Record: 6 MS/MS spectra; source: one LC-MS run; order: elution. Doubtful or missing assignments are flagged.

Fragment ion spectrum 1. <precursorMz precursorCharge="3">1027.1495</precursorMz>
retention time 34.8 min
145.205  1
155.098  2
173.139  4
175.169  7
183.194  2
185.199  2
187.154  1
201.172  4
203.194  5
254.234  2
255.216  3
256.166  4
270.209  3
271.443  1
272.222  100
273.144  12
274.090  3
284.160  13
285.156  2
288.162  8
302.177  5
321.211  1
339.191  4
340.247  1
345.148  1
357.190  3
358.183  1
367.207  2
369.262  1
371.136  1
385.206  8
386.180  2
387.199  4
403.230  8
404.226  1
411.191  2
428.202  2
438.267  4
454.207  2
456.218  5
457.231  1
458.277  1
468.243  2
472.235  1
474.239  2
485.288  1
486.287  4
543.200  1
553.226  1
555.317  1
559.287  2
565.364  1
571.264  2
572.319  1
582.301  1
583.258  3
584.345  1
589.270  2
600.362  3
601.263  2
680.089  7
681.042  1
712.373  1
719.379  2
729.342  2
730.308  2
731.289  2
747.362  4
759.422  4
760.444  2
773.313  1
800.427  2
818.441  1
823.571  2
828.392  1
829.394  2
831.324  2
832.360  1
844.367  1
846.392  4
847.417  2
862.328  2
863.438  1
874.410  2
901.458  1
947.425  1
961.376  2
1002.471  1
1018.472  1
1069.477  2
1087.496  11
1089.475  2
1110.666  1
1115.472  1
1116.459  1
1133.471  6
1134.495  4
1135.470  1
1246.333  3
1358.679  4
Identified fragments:
m/z 387.199: y3 +DPR
m/z 559.287: y5 +TA
m/z 874.410: y8 +DSI
m/z 1358.679: y13
m/z 844.367: b9
m/z 456.218: b5-H2O
Assignment: DSVTADPGTTENFVTADPGTTKDSITADPR
Posterior probability: 0.60
Other candidates: n/a

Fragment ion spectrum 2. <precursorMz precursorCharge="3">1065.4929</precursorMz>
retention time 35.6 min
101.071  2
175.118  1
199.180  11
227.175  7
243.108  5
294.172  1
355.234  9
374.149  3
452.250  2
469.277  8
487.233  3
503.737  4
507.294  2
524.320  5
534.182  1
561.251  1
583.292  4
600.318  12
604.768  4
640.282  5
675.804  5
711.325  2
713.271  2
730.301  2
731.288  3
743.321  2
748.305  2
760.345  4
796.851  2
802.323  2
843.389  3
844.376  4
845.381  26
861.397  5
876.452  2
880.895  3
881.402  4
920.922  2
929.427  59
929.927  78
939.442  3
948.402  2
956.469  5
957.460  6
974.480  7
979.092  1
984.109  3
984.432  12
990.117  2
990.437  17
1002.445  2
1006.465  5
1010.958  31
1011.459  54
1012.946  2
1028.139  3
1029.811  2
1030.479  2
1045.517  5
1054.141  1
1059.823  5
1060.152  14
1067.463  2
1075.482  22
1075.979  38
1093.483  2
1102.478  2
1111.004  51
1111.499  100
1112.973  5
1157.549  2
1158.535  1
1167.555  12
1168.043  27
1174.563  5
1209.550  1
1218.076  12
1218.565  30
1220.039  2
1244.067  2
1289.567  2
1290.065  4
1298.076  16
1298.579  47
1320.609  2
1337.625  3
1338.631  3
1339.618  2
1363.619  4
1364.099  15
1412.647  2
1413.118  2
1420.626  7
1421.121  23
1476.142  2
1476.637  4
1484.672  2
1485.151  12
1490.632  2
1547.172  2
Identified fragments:
m/z 175.118: y1 +R
m/z 294.172: y6²⁺
m/z 1006.465: y9 +C[Carbamidomethyl]C[Carbamidomethyl]V
m/z 503.737: y9²⁺
m/z 561.251: y10²⁺ +D
m/z 604.768: y11²⁺ +S
m/z 640.282: y12²⁺ +A
m/z 675.804: y13²⁺ +A
m/z 711.325: y14²⁺ +A
m/z 796.851: y16²⁺ +GN
m/z 845.381: y17²⁺ +P
m/z 880.895: y18²⁺ +A
m/z 929.427: y19²⁺ +P
m/z 1010.958: y20²⁺ +Y
m/z 1075.482: y21²⁺ +E
m/z 1111.004: y22²⁺ +A
m/z 1167.555: y23²⁺ +I
m/z 1218.076: y24²⁺ +T
m/z 1298.076: y25²⁺ +C[Carbamidomethyl]
m/z 1363.619: y26²⁺ +M
m/z 1420.626: y27²⁺ +N
m/z 1484.672: y28²⁺ +Q
m/z 227.175: b2 +LI
m/z 355.234: b3 +Q
m/z 469.277: b4 +N
m/z 600.318: b5 +M
m/z 760.345: b6 +C[Carbamidomethyl]
m/z 861.397: b7 +T
m/z 974.480: b8 +I
m/z 1045.517: b9 +A
m/z 1174.563: b10 +E
m/z 1337.625: b11 +Y
m/z 920.922: y19-NH3²⁺
m/z 1002.445: y20-NH3²⁺
m/z 1102.478: y22-NH3²⁺
m/z 1158.535: y23-H2O²⁺
m/z 1209.550: y24-NH3²⁺
m/z 1289.567: y25-NH3²⁺
m/z 1476.142: y28-NH3²⁺
m/z 452.250: b4-NH3
m/z 583.292: b5-NH3
m/z 743.321: b6-NH3
m/z 843.389: b7-H2O
m/z 844.376: b7-NH3
m/z 956.469: b8-H2O
m/z 957.460: b8-NH3
m/z 1157.549: b10-NH3
m/z 1320.609: b11-NH3
m/z 199.180: a2
m/z 1059.823: precursor-NH3³⁺
m/z 243.108: int QN
m/z 374.149: int QNM
m/z 487.233: int IQNM
m/z 534.182: int QNMC[Carbamidomethyl]
m/z 101.071: immonium Q
m/z 881.402: y18²⁺ 13C
m/z 929.927: y19²⁺ 13C
m/z 1011.459: y20²⁺ 13C
m/z 1060.152: precursor-NH3³⁺ 13C
m/z 1075.979: y21²⁺ 13C
m/z 1111.499: y22²⁺ 13C
m/z 1290.065: y25-NH3²⁺ 13C
m/z 1298.579: y25²⁺ 13C
m/z 1338.631: b11 13C
m/z 1476.637: y28-NH3²⁺ 13C
Assignment: LIQNMC[Carbamidomethyl]TIAEYPAPGNAAASDC[Carbamidomethyl]C[Carbamidomethyl]VGAAGRR
Posterior probability: 0.99
Other candidates: n/a

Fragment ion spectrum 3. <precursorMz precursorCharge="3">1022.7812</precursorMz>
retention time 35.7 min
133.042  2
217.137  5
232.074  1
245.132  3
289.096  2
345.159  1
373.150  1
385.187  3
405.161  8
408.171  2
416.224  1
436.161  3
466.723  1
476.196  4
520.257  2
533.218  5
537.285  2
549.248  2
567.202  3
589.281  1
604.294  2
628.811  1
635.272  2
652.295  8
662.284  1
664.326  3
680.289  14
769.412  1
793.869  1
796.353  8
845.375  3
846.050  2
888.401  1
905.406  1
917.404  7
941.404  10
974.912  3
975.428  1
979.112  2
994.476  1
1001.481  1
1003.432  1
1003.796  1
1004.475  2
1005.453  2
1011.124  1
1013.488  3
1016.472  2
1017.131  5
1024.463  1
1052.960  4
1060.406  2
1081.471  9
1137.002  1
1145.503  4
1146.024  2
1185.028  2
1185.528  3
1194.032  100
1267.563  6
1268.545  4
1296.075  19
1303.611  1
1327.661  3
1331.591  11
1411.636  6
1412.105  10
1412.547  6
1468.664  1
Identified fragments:
m/z 416.224: y4
m/z 466.723: y8²⁺
m/z 628.811: y12²⁺
m/z 1327.661: y13 +A
m/z 664.326: y13²⁺
m/z 793.869: y16²⁺ +SGD
m/z 917.404: y18²⁺ +SC[Carbamidomethyl]
m/z 974.912: y19²⁺ +D
m/z 1024.463: y20²⁺ +V
m/z 1052.960: y21²⁺ +G
m/z 1081.471: y22²⁺ +G
m/z 1145.503: y23²⁺ +Q
m/z 1194.032: y24²⁺ +P
m/z 1267.563: y25²⁺ +F
m/z 1296.075: y26²⁺ +G
m/z 1331.591: y27²⁺ +A
m/z 941.404: y28³⁺ +C[Carbamidomethyl]
m/z 245.132: b2 +ML
m/z 405.161: b3 +C[Carbamidomethyl]
m/z 476.196: b4 +A
m/z 533.218: b5 +G
m/z 680.289: b6 +F
m/z 905.406: b8 +PQ
m/z 1137.002: y23-NH3²⁺
m/z 1185.028: y24-H2O²⁺
m/z 1185.528: y24-NH3²⁺
m/z 662.284: b6-H2O
m/z 217.137: a2
m/z 652.295: a6
m/z 232.074: int C[Carbamidomethyl]A
m/z 289.096: int C[Carbamidomethyl]AG
m/z 345.159: int LC[Carbamidomethyl]A
m/z 133.042: immonium C(cam)
Assignment: MLC[Carbamidomethyl]AGFPQGGVDSC[Carbamidomethyl]SGDAGGPLAC[Carbamidomethyl]REPSGR
Posterior probability: 0.99
Other candidates: n/a

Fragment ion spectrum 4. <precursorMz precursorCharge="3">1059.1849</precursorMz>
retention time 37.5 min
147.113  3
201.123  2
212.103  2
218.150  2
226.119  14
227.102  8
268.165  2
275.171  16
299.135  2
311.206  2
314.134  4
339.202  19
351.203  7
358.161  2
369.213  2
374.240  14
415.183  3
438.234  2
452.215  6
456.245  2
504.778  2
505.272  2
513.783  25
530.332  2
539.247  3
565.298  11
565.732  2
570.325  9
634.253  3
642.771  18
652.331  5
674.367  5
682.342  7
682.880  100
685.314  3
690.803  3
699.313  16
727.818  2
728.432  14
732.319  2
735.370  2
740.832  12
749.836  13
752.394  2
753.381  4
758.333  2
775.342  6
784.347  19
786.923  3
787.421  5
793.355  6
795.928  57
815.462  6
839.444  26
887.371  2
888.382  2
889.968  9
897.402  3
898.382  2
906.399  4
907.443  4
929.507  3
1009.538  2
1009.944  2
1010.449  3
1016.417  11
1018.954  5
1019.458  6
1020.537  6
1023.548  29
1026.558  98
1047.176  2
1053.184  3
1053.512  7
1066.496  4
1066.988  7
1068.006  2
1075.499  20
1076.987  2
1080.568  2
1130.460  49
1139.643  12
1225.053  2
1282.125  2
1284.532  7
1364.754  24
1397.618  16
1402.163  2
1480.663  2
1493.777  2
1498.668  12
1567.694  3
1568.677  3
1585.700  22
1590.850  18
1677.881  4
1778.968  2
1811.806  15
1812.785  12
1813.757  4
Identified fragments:
m/z 147.113: y1 +K
m/z 218.150: y2 +A
m/z 275.171: y3 +G
m/z 374.240: y4 +V
m/z 530.332: y6 +GV
m/z 728.432: y8 +PT
m/z 815.462: y9 +S
m/z 929.507: y10 +N
m/z 1026.558: y11 +P
m/z 513.783: y11²⁺
m/z 1139.643: y12 +L
m/z 570.325: y12²⁺
m/z 1364.754: y14 +PQ
m/z 682.880: y14²⁺
m/z 1590.850: y16 +PE
m/z 795.928: y16²⁺
m/z 1677.881: y17 +S
m/z 839.444: y17²⁺
m/z 889.968: y18²⁺ +T
m/z 1023.548: y21²⁺ +PGL
m/z 1080.568: y22²⁺ +N
m/z 358.161: b3 +DLE
m/z 758.333: b6 +EDR
m/z 887.371: b7 +E
m/z 1016.417: b8 +E
m/z 1130.460: b9 +N
m/z 565.732: b9²⁺
m/z 1284.532: b11 +PG
m/z 642.771: b11²⁺
m/z 1397.618: b12 +L
m/z 699.313: b12²⁺
m/z 1498.668: b13 +T
m/z 749.836: b13²⁺
m/z 1585.700: b14 +S
m/z 793.355: b14²⁺
m/z 1811.806: b16 +PE
m/z 906.399: b16²⁺
m/z 1018.954: b18²⁺ +PQ
m/z 1075.499: b19²⁺ +L
m/z 1009.538: y11-NH3
m/z 504.778: y11-H2O²⁺
m/z 505.272: y11-NH3²⁺
m/z 674.367: y14-NH3²⁺
m/z 786.923: y16-H2O²⁺
m/z 787.421: y16-NH3²⁺
m/z 634.253: b11-NH3²⁺
m/z 690.803: b12-NH3²⁺
m/z 1480.663: b13-H2O
m/z 740.832: b13-H2O²⁺
m/z 1567.694: b14-H2O
m/z 1568.677: b14-NH3
m/z 784.347: b14-H2O²⁺
m/z 897.402: b16-H2O²⁺
m/z 1009.944: b18-H2O²⁺
m/z 1010.449: b18-NH3²⁺
m/z 1066.496: b19-H2O²⁺
m/z 1066.988: b19-NH3²⁺
m/z 201.123: a2
m/z 1053.184: precursor-H2O³⁺
m/z 1053.512: precursor-NH3³⁺
m/z 212.103: int NP
m/z 226.119: int PQ
m/z 227.102: int PE
m/z 268.165: int PGL
m/z 299.135: int PNS
m/z 314.134: int SPE
m/z 339.202: int PQL
m/z 369.213: int PGLT
m/z 415.183: int TSPE
m/z 452.215: int PEPQ
m/z 456.245: int PGLTS
m/z 565.298: int PEPQL
m/z 888.382: b7 13C
m/z 1019.458: b18²⁺ 13C
Assignment: DLEEDREENPGLTSPEPQLPNSPTGVVGAK
Posterior probability: 0.99
Other candidates: n/a

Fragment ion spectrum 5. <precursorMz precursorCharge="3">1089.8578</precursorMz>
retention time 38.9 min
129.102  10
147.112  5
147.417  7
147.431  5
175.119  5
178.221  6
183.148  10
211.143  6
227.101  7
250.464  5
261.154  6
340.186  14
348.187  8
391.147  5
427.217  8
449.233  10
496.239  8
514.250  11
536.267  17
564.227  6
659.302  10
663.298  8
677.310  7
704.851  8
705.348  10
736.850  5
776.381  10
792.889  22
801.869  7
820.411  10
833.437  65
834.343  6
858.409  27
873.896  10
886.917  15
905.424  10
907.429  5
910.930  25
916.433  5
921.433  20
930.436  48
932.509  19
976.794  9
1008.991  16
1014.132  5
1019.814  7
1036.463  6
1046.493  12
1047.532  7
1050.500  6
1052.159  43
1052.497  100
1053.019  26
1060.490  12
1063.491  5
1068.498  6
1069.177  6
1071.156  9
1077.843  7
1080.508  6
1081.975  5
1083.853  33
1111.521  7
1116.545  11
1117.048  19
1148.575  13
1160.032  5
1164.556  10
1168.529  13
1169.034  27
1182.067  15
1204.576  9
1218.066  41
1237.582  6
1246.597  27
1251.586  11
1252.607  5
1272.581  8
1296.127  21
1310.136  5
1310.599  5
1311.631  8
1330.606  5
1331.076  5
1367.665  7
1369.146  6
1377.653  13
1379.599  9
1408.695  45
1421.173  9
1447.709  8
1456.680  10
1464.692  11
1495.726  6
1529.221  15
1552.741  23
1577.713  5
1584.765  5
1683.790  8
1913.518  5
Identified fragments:
m/z 147.112: y1 +K
m/z 261.154: y2 +N
m/z 348.187: y3 +S
m/z 449.233: y4 +T
m/z 536.267: y5 +S
m/z 833.437: y8 +PSL
m/z 932.509: y9 +V
m/z 1047.532: y10 +D
m/z 1148.575: y11 +T
m/z 1311.631: y12 +Y
m/z 1408.695: y13 +P
m/z 704.851: y13²⁺
m/z 1495.726: y14 +S
m/z 1552.741: y15 +G
m/z 1683.790: y16 +M
m/z 910.930: y17²⁺ +H
m/z 1008.991: y19²⁺ +PV
m/z 1052.497: y20²⁺ +S
m/z 1116.545: y21²⁺ +K
m/z 1182.067: y22²⁺ +M
m/z 1246.597: y23²⁺ +E
m/z 1296.127: y24²⁺ +V
m/z 1377.653: y25²⁺ +Y
m/z 1421.173: y26²⁺ +S
m/z 1464.692: y27²⁺ +S
m/z 976.794: y27³⁺
m/z 1529.221: y28²⁺ +E
m/z 1019.814: y28³⁺
m/z 1052.159: y29³⁺ +P
m/z 211.143: b2 +LP
m/z 340.186: b3 +E
m/z 427.217: b4 +S
m/z 514.250: b5 +S
m/z 677.310: b6 +Y
m/z 776.381: b7 +V
m/z 905.424: b8 +E
m/z 1036.463: b9 +M
m/z 1164.556: b10 +K
m/z 1251.586: b11 +S
m/z 1447.709: b13 +PV
m/z 1584.765: b14 +H
m/z 792.889: b14²⁺
m/z 858.409: b15²⁺ +M
m/z 886.917: b16²⁺ +G
m/z 930.436: b17²⁺ +S
m/z 1060.490: b19²⁺ +PY
m/z 1168.529: b21²⁺ +TD
m/z 1218.066: b22²⁺ +V
m/z 129.102: y1-H2O
m/z 1237.582: y23-H2O²⁺
m/z 1369.146: y25-NH3²⁺
m/z 496.239: b5-H2O
m/z 659.302: b6-H2O
m/z 921.433: b17-H2O²⁺
m/z 1160.032: b21-NH3²⁺
m/z 183.148: a2
m/z 1083.853: precursor-H2O³⁺
m/z 227.101: int PE
m/z 564.227: int PESSY
m/z 663.298: int PESSYV
m/z 705.348: y13²⁺ 13C
m/z 1117.048: y21²⁺ 13C
m/z 1169.034: b21²⁺ 13C
Assignment: LPESSYVEMKSPVHMGSPYTDVPSLSTSNK
Posterior probability: 0.99
Other candidates: n/a

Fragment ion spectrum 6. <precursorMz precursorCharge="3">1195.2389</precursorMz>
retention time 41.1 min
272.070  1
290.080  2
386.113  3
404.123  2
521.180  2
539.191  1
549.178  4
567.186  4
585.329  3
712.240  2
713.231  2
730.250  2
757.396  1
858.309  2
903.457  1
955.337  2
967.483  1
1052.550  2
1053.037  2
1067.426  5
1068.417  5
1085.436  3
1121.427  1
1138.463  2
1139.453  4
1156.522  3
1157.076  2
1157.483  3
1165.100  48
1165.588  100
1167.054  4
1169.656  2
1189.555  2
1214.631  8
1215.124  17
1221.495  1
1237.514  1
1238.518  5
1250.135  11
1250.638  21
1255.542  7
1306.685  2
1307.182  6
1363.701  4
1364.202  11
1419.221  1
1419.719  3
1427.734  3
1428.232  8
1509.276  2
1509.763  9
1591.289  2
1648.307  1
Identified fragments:
m/z 1169.656: y10
m/z 585.329: y10²⁺
m/z 757.396: y13²⁺ +TNE
m/z 967.483: y16²⁺ +EYQ
m/z 1165.100: y20²⁺
m/z 1214.631: y21²⁺ +V
m/z 1250.135: y22²⁺ +A
m/z 1306.685: y23²⁺ +L
m/z 1363.701: y24²⁺ +N
m/z 1427.734: y25²⁺ +Q
m/z 1509.276: y26²⁺ +Y
m/z 290.080: b2 +EC[Carbamidomethyl]
m/z 404.123: b3 +N
m/z 567.186: b4 +Y
m/z 730.250: b5 +Y
m/z 858.309: b6 +Q
m/z 1085.436: b8 +NL
m/z 1255.542: b10 +AV
m/z 1419.221: y25-NH3²⁺
m/z 272.070: b2-H2O
m/z 386.113: b3-H2O
m/z 549.178: b4-H2O
m/z 712.240: b5-H2O
m/z 713.231: b5-NH3
m/z 955.337: b7-NH3
m/z 1067.426: b8-H2O
m/z 1068.417: b8-NH3
m/z 1138.463: b9-H2O
m/z 1139.453: b9-NH3
m/z 1238.518: b10-NH3
m/z 539.191: a4
m/z 1189.555: precursor-NH3³⁺
m/z 1215.124: y21²⁺ 13C
m/z 1250.638: y22²⁺ 13C
m/z 1307.182: y23²⁺ 13C
m/z 1364.202: y24²⁺ 13C
m/z 1419.719: y25-NH3²⁺ 13C
m/z 1428.232: y25²⁺ 13C
Assignment: EC[Carbamidomethyl]NYYQNLAVPQGLEYQTNEPSEEPIKTIR
Posterior probability: 0.90
Other candidates: n/a

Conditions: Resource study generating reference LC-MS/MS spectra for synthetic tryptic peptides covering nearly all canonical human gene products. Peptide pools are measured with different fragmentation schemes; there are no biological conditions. Conditions of this sample: run type: standard. Which fragmentation method? HCD. These are synthetic peptides, not a digest.